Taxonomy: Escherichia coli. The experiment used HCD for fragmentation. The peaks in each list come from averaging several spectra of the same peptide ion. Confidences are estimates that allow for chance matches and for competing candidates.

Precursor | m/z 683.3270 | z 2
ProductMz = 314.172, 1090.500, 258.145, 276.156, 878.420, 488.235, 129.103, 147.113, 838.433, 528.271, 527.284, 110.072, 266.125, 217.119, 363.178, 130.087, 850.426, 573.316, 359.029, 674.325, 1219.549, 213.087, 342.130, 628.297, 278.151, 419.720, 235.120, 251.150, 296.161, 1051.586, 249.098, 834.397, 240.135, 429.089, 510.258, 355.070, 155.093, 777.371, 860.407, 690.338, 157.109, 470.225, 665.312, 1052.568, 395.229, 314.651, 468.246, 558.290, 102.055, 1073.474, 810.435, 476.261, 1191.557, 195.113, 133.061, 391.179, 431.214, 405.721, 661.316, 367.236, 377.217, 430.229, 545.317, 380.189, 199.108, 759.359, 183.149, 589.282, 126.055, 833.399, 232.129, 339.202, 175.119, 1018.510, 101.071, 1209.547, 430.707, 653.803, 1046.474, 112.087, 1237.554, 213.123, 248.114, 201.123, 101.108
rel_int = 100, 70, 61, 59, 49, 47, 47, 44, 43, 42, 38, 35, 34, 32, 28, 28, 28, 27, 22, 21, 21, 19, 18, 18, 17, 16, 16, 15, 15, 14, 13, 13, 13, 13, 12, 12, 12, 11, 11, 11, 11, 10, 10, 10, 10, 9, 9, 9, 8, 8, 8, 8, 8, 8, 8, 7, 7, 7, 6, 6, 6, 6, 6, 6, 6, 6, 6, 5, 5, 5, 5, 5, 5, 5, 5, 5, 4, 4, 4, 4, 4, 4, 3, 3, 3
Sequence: RPFSMASTPDEK
Conf.: 65%
Alternatives: RPFMSASTPDEK (30%)
Two adjacent residues could be the other way round.
Annotation for the first candidate: 101.108 imm. K, 102.055 imm. E, 112.087 imm. R-NH3, 129.103 y1-H2O, 130.087 y1-NH3, 147.113 y1, 258.145 y2-H2O, 276.156 y2, 342.130 int(PDE), 380.189 b7-H2O^2, 391.179 y3, 430.707 b8-H2O^2, 470.225 y4-H2O, 488.235 y4, 589.282 y5, 674.325 precursor-H2O^2, 690.338 b6, 759.359 b7-H2O, 777.371 b7, 850.426 a8, 860.407 b8-H2O, 878.420 b8, 1073.474 b10-NH3, 1090.500 b10, 1191.557 a11, 1209.547 y11, 1219.549 b11